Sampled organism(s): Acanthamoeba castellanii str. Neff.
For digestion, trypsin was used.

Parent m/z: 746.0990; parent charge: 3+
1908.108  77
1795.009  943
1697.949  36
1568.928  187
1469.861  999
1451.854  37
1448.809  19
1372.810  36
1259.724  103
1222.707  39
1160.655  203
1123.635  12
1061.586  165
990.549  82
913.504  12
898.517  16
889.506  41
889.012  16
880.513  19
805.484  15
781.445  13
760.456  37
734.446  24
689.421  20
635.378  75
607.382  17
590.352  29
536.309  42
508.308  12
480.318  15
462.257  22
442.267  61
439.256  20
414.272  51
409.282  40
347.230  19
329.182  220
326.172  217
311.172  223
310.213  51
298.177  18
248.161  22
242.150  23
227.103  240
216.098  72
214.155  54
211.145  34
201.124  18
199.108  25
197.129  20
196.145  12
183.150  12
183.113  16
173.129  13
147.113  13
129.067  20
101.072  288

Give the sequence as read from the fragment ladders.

The precursor has m/z 746.0990 and charge 3+, which gives a neutral mass of 2235.275 Da.

y ladder, read from the C-terminal end, beginning with water plus a proton (19.018):
y1 147.113: +128.095 = K
y2 248.161: +101.048 = T
y3 347.230: +99.069 = V
y4 462.257: +115.027 = D
y5 590.352: +128.095 = K
y6 689.421: +99.069 = V
y7 760.456: +71.035 = A
y8 889.506: +129.050 = E
y9 990.549: +101.043 = T
y10 1061.586: +71.037 = A
y11 1160.655: +99.069 = V
y12 1259.724: +99.069 = V
y13 1372.810: +113.086 = L/I
y14 1469.861: +97.051 = P
y15 1568.928: +99.067 = V
y? 1908.108: +339.180 = unidentified residues
The whole peptide (MH+) lies 328.17 above the last y ion, matching unidentified residues

b series, read from the N-terminus, beginning at a proton (1.007):
b2 201.124: +200.117 = tentatively L/I + S, or T + V, order unknown
b3 329.182: +128.058 = Q
b4 442.267: +113.085 = L/I

Given the precursor mass, the b ion at 442.267 and the y ion at 1568.928 break bonds that are 226.09 apart: tentatively E + P, order unknown

Reading, N- to C-terminus: (200.117 Da)QL(226.09 Da)VPLVVATEAVKDVTK (unresolved stretches are given as masses). L = Leu or Ile.

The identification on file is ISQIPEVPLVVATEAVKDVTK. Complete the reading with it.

The gap of 200.117 is IS, calculated 200.116.
The gap of 226.09 is PE, calculated 226.095.
The whole peptide comes to 2235.273 Da, against 2235.275 measured.

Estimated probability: 99%
Peak identities: {"147.113": "y1", "248.161": "y2", "347.230": "y3", "462.257": "y4", "590.352": "y5", "689.421": "y6", "760.456": "y7", "889.506": "y8", "990.549": "y9", "1061.586": "y10", "1160.655": "y11", "1259.724": "y12", "1372.810": "y13", "1469.861": "y14", "1568.928": "y15", "1908.108": "y18", "201.124": "b2", "329.182": "b3", "442.267": "b4", "1451.854": "y14-H2O", "889.012": "y17-H2O²⁺", "183.113": "b2-H2O", "311.172": "b3-H2O", "173.129": "a2", "414.272": "a4", "183.150": "int IP-CO", "197.129": "int VP", "199.108": "int PE-CO", "211.145": "int IP", "214.155": "int QI-CO", "216.098": "int SQ", "227.103": "int PE", "242.150": "int QI", "310.213": "int VPL", "326.172": "int PEV", "409.282": "int VPLV", "439.256": "int IPEV", "480.318": "int PLVVA", "536.309": "int PEVPL", "635.378": "int PEVPLV", "101.072": "Imm-Q"}